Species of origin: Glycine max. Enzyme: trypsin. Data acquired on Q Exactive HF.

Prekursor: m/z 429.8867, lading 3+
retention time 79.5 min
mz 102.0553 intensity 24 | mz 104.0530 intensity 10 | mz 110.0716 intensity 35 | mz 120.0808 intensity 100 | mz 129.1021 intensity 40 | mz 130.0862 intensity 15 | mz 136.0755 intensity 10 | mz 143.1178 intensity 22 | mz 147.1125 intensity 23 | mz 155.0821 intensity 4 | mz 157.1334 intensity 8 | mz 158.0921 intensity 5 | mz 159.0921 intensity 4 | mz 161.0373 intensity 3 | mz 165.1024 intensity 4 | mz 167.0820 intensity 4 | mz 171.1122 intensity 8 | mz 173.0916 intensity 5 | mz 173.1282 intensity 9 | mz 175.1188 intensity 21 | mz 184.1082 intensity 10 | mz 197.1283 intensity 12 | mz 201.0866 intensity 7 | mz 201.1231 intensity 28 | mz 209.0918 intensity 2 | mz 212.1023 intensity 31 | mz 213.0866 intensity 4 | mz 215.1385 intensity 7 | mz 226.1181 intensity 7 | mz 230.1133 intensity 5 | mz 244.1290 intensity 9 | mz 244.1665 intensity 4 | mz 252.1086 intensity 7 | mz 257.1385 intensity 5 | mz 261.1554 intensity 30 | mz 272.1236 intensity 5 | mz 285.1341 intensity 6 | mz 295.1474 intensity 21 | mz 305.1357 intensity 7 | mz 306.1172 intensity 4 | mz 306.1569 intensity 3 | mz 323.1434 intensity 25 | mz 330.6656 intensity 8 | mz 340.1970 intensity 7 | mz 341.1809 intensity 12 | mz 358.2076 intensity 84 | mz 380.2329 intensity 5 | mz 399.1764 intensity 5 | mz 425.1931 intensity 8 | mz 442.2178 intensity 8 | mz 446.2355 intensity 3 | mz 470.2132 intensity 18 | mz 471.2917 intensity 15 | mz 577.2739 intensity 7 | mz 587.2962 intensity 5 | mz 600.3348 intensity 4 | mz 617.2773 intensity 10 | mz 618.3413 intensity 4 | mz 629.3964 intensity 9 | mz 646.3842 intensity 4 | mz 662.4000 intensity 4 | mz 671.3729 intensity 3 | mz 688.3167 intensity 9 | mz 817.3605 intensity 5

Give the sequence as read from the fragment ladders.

The precursor at m/z 429.8867 with charge 3+ has a neutral mass of 1286.638 Da.

The y ladder begins at 19.018 (water plus a proton) and is read from the C-terminus:
y1 147.1125: +128.0947 = K
y2 261.1554: +114.0429 = N
y3 358.2076: +97.0522 = P
y4 471.2917: +113.0841 = L/I
y5 600.3348: +129.0431 = E
y6 671.3729: +71.0381 = A
Final y -> MH+: 616.27 = a gap that this step does not resolve

Beginning at a proton (1.007), read the b ions from the N-terminus:
b ion 323.1434: +322.1361 = a gap that this step does not resolve
b ion 470.2132: +147.0698 = F
b ion 617.2773: +147.0641 = F
b ion 688.3167: +71.0394 = A
b ion 817.3605: +129.0438 = E

Putting the steps together: [322.1361 Da]FFAELPNK. This is not a full sequence. L is written for L/I.

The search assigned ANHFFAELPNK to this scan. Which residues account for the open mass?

Gap 322.1361 -> ANH (322.139)
Whole peptide: calculated 1286.641 Da, measured 1286.638.

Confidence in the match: 0.99
Matched peaks: 102.0553: immonium E, 110.0716: immonium H, 120.0808: immonium F, 129.1021: y1-H2O, 130.0862: y1-NH3, 147.1125: y1, 158.0921: a2, 173.0916: int. AE-CO, 184.1082: int. PN-CO, 201.0866: int. AE, 212.1023: int. PN, 244.1290: y2-NH3, 252.1086: int. NH, 257.1385: int. HF-CO, 261.1554: y2, 285.1341: int. HF, 295.1474: a3, 305.1357: b3-H2O, 306.1172: b3-NH3, 323.1434: b3, 340.1970: y3-H2O, 341.1809: y3-NH3, 358.2076: y3, 399.1764: int. NHF, 442.2178: a4, 470.2132: b4, 471.2917: y4, 600.3348: y5, 617.2773: b5, 671.3729: y6, 688.3167: b6, 817.3605: b7